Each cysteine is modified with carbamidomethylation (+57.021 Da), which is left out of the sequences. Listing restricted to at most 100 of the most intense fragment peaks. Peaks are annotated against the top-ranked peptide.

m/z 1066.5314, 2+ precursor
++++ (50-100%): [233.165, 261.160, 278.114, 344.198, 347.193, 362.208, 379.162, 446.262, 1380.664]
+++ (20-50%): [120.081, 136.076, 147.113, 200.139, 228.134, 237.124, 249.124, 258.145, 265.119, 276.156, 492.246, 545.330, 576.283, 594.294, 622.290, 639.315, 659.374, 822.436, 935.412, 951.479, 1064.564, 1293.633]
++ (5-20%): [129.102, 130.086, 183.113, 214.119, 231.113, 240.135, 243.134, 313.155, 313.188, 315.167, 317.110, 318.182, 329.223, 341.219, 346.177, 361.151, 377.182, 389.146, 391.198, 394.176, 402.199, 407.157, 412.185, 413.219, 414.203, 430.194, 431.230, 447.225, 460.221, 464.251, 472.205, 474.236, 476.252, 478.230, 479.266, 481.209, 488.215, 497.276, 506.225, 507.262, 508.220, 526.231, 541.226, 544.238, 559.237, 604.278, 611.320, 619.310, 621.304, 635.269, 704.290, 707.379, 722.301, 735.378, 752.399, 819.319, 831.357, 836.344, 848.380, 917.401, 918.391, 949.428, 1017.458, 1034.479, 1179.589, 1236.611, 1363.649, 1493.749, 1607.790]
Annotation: y_1 +K 147.113, y_2 +E 276.156, y_3 +A 347.193, y_4 +V 446.262, y_5 +V 545.330, y_6 +N 659.374, y_7 +Y 822.436, y_8 +E 951.479, y_9 +I 1064.564, y_10 +D 1179.589, y_11 +G 1236.611, y_12 +G 1293.633, y_13 +S 1380.664, y_14 +I 1493.749, y_15 +N 1607.790, b_2 +LF 261.160, b_3 +T 362.208, b_5 +YN 639.315, b_6 +I 752.399, y_1-H2O 129.102, y_1-NH3 130.086, y_2-H2O 258.145, y_13-NH3 1363.649, b_3-H2O 344.198, b_4-H2O 507.262, b_5-H2O 621.304, b_5-NH3 622.290, b_6-NH3 735.378, a_2 233.165, a_5 611.320, NI-CO internal 200.139, NV internal 214.119, NI internal 228.134, FT-H2O internal 231.113, TY-CO internal 237.124, IE internal 243.134, FT internal 249.124, TY internal 265.119, YN internal 278.114, NVV internal 313.188, NIS internal 315.167, SGGD internal 317.110, TYN-H2O internal 361.151, YNV internal 377.182, TYN internal 379.162, EYN-H2O internal 389.146, YNI internal 391.198, FTY-H2O internal 394.176, EYN internal 407.157, FTY internal 412.185, YNVV internal 476.252, YNIS internal 478.230, TYNI internal 492.246, EYNV internal 506.225, FTYN internal 526.231, imm. F 120.081, imm. Y 136.076
Candidate: LFTYNISGGDIEYNVVAEK [near certain]
Calculated mass: 2131.0474 Da
Cleavages seen: 17 of 18

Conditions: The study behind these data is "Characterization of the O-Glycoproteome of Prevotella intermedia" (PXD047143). The sample analysed here came from Prevotella intermedia ATCC 25611 = DSM 20706. The sample: strain: ATCC 25611. The protease used was trypsin. These spectra were measured on Orbitrap Fusion Lumos.